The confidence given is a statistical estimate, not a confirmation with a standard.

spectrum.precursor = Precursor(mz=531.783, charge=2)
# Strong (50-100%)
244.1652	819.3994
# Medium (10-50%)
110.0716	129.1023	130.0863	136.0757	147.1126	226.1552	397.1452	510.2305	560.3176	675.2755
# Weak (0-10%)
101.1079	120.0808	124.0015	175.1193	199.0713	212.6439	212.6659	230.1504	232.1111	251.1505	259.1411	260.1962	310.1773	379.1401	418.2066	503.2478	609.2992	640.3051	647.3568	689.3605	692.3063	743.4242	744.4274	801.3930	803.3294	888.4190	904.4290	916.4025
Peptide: [Gln->pyro-Glu]-QVVIHSGDPK 99%
Mods: cyclisation to pyroglutamate on the N-terminus
Intensity explained: 70%
Cleavages seen: 6 of 9
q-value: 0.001
Protein match: Sialoadhesin (Siglec1, Q62230)
Protein positions: 68-77
Neutral mass: 1061.551 Da
Ions assigned: 101.1079 [imm(K)], 110.0716 [imm(H)], 129.1023 [y1-18], 130.0863 [y1-17], 147.1126 [y1], 226.1552 [y2-18], 244.1652 [y2], 251.1505 [int(IH)], 310.1773 [b3], 397.1452 [int(HSGD)], 503.2478 [y5], 560.3176 [b5], 640.3051 [y6], 647.3568 [b6], 801.3930 [b8-18], 819.3994 [b8]

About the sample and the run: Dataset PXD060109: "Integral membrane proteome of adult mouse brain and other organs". In terms of species, the sample is from Mus musculus. Sample details: genotype: wild type; material: spleen; extract: integral membrane fraction (carbonate-extracted); time: adult. Digestion was done with trypsin.